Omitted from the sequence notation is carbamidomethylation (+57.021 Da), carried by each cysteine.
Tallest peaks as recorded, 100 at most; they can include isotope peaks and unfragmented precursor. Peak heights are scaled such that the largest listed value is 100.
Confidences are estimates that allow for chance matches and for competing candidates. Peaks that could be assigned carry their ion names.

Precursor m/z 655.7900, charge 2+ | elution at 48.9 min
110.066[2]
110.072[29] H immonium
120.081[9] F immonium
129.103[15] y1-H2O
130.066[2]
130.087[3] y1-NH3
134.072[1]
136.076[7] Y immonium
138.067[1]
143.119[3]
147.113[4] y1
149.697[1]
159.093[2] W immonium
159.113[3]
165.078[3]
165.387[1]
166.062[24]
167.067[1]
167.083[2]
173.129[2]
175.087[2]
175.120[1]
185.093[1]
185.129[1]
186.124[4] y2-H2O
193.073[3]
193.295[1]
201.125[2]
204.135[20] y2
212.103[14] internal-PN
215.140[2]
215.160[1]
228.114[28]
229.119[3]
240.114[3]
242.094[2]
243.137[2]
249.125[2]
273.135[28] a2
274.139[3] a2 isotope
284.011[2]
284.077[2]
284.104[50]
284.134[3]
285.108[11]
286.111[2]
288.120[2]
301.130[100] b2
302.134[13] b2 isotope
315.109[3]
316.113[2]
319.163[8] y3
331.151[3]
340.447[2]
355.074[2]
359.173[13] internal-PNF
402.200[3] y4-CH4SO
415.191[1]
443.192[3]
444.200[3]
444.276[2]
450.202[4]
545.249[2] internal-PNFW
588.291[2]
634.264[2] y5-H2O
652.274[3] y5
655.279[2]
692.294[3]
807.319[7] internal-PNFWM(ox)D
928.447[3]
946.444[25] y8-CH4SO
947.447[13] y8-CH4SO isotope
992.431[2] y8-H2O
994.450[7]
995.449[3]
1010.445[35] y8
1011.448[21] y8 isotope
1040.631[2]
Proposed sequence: YHPNFWM(ox)DGK
Posterior probability: 98%
Other candidates: nothing close
Monoisotopic mass: 1309.5550 Da; Error: +8.0 ppm; Backbone bonds with an ion: 5 of 9; Source protein: Tyrosine-protein kinase ITK/TSK (ITK, Q08881); Position in protein: 120-129; Species: Homo sapiens

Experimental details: The sample is from Homo sapiens. Protein cleavage by trypsin. The method of fragmentation was HCD.